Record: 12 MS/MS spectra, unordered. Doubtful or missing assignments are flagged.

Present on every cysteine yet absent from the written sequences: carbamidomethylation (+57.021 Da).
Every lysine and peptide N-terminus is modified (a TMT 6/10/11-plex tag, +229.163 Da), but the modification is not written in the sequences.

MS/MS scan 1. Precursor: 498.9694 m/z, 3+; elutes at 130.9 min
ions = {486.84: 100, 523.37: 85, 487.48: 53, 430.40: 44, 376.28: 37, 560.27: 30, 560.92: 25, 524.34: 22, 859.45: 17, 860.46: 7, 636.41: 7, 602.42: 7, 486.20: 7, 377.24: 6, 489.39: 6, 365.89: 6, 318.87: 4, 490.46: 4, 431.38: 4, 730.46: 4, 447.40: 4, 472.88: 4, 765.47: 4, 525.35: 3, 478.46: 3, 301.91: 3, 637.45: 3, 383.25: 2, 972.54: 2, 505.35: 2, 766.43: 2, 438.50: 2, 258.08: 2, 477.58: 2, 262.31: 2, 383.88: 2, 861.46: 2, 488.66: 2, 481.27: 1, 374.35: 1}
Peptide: SGIDFGSLLK (more likely than not, 80%); else another sequence or form (less likely, 20%)
Fragment annotation: 376.28 [y1], 377.24 [y1 isotope], 487.48 [b3], 488.66 [b3 isotope], 489.39 [y2], 560.27 [b9^2]

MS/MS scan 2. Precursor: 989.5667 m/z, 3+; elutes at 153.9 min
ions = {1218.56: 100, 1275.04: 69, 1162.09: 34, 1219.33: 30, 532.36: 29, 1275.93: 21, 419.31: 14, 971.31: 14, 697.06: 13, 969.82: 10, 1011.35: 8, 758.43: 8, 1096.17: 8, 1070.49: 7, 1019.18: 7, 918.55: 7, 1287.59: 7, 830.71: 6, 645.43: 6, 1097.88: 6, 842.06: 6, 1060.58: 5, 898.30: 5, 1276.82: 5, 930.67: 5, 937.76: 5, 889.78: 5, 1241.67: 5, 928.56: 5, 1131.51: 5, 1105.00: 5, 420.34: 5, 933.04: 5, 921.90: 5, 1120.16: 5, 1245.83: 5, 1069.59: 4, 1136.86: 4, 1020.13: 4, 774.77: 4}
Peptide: LHTYLAGEAPTLADLAAVTALLLPFR (highly likely, 90%)
PTMs: only the fixed ones
Fragment annotation: 419.31 [y3], 420.34 [y3 isotope], 532.36 [y4], 645.43 [y5], 758.43 [y6], 842.06 [b14^2], 928.56 [b6], 930.67 [y8], 969.82 [b17^2], 1011.35 [y20-H2O^2], 1019.18 [b18^2], 1060.58 [b19-H2O^2], 1069.59 [b19^2], 1096.17 [b20-H2O^2], 1162.09 [b21^2], 1218.56 [b22^2], 1275.04 [b23^2]

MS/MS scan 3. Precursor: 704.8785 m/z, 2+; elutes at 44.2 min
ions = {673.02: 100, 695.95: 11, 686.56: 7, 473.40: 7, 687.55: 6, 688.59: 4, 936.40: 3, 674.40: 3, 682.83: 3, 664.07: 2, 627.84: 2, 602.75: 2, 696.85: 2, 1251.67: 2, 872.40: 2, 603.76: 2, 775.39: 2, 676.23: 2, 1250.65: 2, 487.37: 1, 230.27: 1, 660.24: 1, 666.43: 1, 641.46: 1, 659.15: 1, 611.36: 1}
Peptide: EQM[+15.9949]SSQPK (highly likely, 90%)
PTMs: oxidation on M3
Fragment annotation: 473.40 [y2], 487.37 [b2], 695.95 [precursor-H2O^2], 936.40 [b6]

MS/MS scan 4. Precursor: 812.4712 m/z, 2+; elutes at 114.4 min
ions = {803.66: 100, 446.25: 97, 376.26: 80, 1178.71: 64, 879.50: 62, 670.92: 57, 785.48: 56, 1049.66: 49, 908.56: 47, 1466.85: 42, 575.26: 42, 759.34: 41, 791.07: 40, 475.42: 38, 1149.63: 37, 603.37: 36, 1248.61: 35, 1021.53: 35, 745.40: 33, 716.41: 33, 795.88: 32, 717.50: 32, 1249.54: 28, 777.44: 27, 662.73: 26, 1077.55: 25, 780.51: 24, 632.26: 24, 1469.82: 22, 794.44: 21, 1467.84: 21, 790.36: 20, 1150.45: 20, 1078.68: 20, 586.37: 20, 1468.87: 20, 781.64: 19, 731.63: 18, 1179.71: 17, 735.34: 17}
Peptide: TDEGIYLQVK (almost certain, 99%)
PTMs: only the fixed ones
Fragment annotation: 376.26 [y1], 446.25 [b2], 475.42 [y2], 575.26 [b3], 586.37 [y3-NH3], 603.37 [y3], 632.26 [b4], 716.41 [y4], 745.40 [b5], 803.66 [precursor-H2O^2], 879.50 [y5], 908.56 [b6], 1021.53 [b7], 1049.66 [y7], 1149.63 [b8], 1150.45 [b8 isotope], 1178.71 [y8], 1179.71 [y8 isotope], 1248.61 [b9], 1249.54 [b9 isotope]

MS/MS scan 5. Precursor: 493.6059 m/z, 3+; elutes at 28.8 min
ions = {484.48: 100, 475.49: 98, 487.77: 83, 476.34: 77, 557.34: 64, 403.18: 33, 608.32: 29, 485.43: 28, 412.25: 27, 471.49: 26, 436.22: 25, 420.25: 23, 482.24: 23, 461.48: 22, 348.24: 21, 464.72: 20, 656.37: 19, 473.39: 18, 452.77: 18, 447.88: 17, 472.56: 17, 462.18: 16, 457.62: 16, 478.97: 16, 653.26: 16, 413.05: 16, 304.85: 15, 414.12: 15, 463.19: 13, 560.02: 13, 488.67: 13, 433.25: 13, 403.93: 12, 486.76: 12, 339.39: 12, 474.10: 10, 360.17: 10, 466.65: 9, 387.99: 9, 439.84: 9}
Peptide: LQHSQVHSSAR (almost certain, 99%)
PTMs: only the fixed ones
Fragment annotation: 304.85 [b3^2], 403.18 [y4-NH3 or b5-H2O^2], 412.25 [b5^2 or b9^3], 420.25 [y4], 436.22 [y8^2], 487.77 [precursor-H2O^3], 557.34 [y5], 608.32 [b3 or b9-H2O^2], 656.37 [y6]

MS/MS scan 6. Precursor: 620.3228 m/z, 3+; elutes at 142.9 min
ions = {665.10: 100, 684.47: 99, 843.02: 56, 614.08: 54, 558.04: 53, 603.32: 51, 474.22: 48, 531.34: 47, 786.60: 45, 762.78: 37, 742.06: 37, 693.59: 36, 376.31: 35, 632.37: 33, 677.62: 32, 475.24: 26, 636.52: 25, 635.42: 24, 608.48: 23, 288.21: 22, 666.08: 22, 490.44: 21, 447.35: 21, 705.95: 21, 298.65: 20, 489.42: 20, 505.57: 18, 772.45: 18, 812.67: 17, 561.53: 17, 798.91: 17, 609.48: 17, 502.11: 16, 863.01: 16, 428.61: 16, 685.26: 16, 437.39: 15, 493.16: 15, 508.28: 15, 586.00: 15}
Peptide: FQSTYEELTGWLR (almost certain, 99%)
PTMs: only the fixed ones
Fragment annotation: 288.21 [y2], 474.22 [y3], 531.34 [y4], 558.04 [b7^2], 632.37 [y5], 665.10 [b9^2], 677.62 [y11^2], 684.47 [b10-H2O^2], 693.59 [b10^2], 742.06 [y12^2], 786.60 [b11^2], 843.02 [b12^2]

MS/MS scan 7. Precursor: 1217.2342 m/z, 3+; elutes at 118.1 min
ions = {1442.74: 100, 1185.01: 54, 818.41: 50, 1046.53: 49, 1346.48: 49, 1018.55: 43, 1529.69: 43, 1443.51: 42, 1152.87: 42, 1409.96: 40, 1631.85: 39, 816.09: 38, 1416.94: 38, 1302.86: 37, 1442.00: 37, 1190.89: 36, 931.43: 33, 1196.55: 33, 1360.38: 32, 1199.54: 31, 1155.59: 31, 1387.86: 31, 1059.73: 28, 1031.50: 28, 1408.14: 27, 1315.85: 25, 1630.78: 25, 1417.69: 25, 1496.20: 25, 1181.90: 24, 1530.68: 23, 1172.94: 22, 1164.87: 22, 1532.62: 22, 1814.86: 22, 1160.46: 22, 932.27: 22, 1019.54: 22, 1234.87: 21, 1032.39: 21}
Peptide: TEEVQDDNWGETTTAITGTSEHSISQEDIAR (highly likely, 90%)
PTMs: only the fixed ones
Fragment annotation: 816.09 [y15^2], 818.41 [y7], 931.43 [y8 or b6], 1018.55 [y9], 1019.54 [y9 isotope], 1046.53 [b7], 1059.73 [y20^2], 1152.87 [y22^2], 1155.59 [y10], 1160.46 [b8], 1302.86 [y24^2], 1346.48 [b9], 1360.38 [y25^2 or b23^2], 1408.14 [b24-NH3^2 or b24-H2O^2], 1416.94 [b24^2], 1417.69 [y26^2], 1529.69 [y14], 1530.68 [y14 isotope], 1532.62 [b11], 1630.78 [y15], 1814.86 [y17]

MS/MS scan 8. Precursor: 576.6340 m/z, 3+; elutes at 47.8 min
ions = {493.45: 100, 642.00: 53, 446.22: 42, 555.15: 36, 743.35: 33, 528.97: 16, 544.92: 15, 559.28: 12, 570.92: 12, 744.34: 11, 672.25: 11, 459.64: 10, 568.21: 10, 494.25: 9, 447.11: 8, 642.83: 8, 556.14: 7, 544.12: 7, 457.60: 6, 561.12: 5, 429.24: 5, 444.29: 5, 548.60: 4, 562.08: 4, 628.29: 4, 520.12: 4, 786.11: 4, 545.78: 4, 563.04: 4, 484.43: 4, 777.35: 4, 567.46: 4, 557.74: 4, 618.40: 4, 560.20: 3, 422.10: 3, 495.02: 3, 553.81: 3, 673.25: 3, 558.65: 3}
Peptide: RVGPSSGDAPEPSSR (highly likely, 90%)
PTMs: only the fixed ones
Fragment annotation: 446.22 [y4], 447.11 [y4 isotope], 493.45 [b8^2], 528.97 [b9^2], 568.21 [b10-H2O^2], 570.92 [precursor-H2O^3], 642.00 [b11^2], 672.25 [y6], 673.25 [y6 isotope], 743.35 [y7], 744.34 [y7 isotope]

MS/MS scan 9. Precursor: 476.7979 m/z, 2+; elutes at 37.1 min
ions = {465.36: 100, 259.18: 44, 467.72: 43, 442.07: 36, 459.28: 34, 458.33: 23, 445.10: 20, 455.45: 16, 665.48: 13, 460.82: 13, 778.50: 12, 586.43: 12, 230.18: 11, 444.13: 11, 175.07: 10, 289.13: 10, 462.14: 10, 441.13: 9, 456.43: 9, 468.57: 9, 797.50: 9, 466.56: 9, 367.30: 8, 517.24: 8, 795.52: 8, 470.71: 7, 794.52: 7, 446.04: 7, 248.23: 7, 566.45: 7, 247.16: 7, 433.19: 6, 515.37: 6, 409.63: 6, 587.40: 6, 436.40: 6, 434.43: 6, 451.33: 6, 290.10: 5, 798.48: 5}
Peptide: HAGAVIR (almost certain, 99%)
PTMs: only the fixed ones
Fragment annotation: 175.07 [y1], 367.30 [b1], 458.33 [y4], 467.72 [precursor-H2O^2], 515.37 [y5], 566.45 [b4], 586.43 [y6], 587.40 [y6 isotope], 665.48 [b5], 778.50 [b6]

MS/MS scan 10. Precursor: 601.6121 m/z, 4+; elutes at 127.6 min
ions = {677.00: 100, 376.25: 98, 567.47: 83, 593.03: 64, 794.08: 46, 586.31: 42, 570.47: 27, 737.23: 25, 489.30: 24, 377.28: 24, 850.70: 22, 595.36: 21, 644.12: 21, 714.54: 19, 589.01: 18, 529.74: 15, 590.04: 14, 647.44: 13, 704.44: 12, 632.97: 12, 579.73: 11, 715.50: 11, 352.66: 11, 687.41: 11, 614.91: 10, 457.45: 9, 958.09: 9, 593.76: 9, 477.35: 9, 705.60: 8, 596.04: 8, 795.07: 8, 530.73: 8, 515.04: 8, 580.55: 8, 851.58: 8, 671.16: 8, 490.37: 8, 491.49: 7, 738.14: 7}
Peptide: TKEVIQEWNLTNIK (almost certain, 99%)
PTMs: only the fixed ones
Fragment annotation: 376.25 [y1], 377.28 [y1 isotope], 489.30 [y2], 490.37 [y2 isotope], 586.31 [y3-NH3], 644.12 [b7^2], 687.41 [y4-NH3], 704.44 [y4], 737.23 [b8^2], 794.08 [y11^2 or b9^2], 850.70 [b10^2], 958.09 [b12^2]

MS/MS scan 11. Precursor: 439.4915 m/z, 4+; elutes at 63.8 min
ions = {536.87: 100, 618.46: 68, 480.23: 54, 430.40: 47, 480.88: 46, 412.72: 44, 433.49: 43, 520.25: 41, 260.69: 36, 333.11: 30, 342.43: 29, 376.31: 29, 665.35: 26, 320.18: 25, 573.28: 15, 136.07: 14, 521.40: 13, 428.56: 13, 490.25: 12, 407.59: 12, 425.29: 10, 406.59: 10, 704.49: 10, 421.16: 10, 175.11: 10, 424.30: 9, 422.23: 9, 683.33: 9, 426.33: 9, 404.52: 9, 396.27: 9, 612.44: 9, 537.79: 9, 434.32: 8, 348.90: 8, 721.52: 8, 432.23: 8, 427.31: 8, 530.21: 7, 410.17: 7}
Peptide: RDNTNEIYSGK (almost certain, 98%)
PTMs: only the fixed ones
Fragment annotation: 136.07 [imm(Y)], 260.69 [y3^2], 342.43 [y4^2], 376.31 [y1], 433.49 [y2], 434.32 [y2 isotope], 480.23 [b6^2], 520.25 [y3 or y7^2], 536.87 [b7^2], 618.46 [b8^2], 665.35 [y4-H2O], 683.33 [y4]

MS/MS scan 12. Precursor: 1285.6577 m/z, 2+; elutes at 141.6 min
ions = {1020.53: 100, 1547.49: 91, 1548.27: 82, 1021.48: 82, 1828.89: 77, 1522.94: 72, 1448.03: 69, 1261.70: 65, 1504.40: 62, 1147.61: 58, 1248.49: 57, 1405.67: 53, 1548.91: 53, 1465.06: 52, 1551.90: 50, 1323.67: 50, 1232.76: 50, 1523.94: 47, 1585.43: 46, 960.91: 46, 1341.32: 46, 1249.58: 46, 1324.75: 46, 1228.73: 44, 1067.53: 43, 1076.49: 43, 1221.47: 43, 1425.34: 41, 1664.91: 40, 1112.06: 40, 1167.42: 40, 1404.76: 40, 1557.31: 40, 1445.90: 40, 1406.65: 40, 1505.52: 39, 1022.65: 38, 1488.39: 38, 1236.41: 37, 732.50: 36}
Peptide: SLGASVYCVGVLDFEQAQLER (about even, 60%); else another sequence or form (about even, 40%)
Fragment annotation: 1020.53 [y8], 1021.48 [y8 isotope], 1067.53 [b8], 1248.49 [y10], 1249.58 [y10 isotope], 1404.76 [y12]

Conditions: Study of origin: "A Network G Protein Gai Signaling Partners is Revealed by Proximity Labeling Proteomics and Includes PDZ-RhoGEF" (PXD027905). The biological material was derived from Homo sapiens. Digestion enzyme: trypsin. Precursors were fragmented using CID; instrument: Orbitrap Fusion. MS2 resolution: low (0.5 m/z tolerance).